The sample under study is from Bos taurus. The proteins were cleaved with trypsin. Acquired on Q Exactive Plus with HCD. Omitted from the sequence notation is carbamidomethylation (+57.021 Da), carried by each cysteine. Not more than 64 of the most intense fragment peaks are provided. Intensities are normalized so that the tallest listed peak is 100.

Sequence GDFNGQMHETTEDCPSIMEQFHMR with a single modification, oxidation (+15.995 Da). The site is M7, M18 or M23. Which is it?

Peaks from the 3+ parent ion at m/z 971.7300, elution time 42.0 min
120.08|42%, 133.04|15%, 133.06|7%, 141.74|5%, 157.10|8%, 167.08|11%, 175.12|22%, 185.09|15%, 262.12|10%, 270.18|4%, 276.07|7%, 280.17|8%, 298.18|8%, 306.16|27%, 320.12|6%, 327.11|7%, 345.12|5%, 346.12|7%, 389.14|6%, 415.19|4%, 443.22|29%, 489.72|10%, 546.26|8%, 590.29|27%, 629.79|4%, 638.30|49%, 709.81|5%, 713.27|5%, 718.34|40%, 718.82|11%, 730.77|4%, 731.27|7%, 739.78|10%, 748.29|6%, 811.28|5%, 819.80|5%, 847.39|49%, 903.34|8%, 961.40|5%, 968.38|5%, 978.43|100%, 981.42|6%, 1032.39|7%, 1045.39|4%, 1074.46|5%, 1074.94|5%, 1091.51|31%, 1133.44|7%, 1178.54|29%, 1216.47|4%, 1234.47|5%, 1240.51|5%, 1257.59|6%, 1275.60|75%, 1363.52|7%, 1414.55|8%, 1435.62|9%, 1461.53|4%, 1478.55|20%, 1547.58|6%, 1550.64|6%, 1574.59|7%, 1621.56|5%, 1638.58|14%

The modified site is M7, giving GDFNGQM(+15.99)HETTEDCPSIMEQFHMR. A fit to y_10²⁺ at 638.30, y_7 at 978.43 and y_10 at 1275.60 is obtained with M7 and not with M18. Ion evidence (y_6 at 847.39, y_7 at 978.43 and y_10 at 1275.60) fits M7, not M23.

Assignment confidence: 99%
Peak assignments: 120.08 is Imm-F; 133.04 is Imm-C(cam); 157.10 is PS-CO internal; 167.08 is PS-H2O internal; 175.12 is y_1; 185.09 is PS internal; 262.12 is FN internal; 276.07 is DC internal; 280.17 is PSI-H2O internal; 298.18 is PSI internal; 306.16 is y_2; 320.12 is b_3; 327.11 is CPS-H2O internal; 345.12 is CPS internal; 346.12 is TED internal; 415.19 is y_6-H2O²⁺; 443.22 is y_3; 489.72 is y_7²⁺; 546.26 is y_8²⁺; 590.29 is y_4; 629.79 is y_10-NH3²⁺; 638.30 is y_10²⁺; 709.81 is y_11-NH3²⁺; 718.34 is y_5; 730.77 is b_13-H2O²⁺; 731.27 is b_13-NH3²⁺; 739.78 is b_13²⁺; 811.28 is b_14-NH3²⁺; 819.80 is b_14²⁺; 847.39 is y_6; 903.34 is b_8; 961.40 is y_7-NH3; 968.38 is b_17²⁺; 978.43 is y_7; 1032.39 is b_9; 1074.46 is y_17²⁺; 1091.51 is y_8; 1133.44 is b_10; 1178.54 is y_9; 1216.47 is b_11-H2O; 1240.51 is y_20²⁺; 1257.59 is y_10-H2O; 1275.60 is y_10; 1363.52 is b_12; 1414.55 is b_13-CH4SO; 1435.62 is y_11; 1461.53 is b_13-NH3; 1478.55 is b_13; 1550.64 is y_12; 1574.59 is b_14-CH4SO; 1621.56 is b_14-NH3; 1638.58 is b_14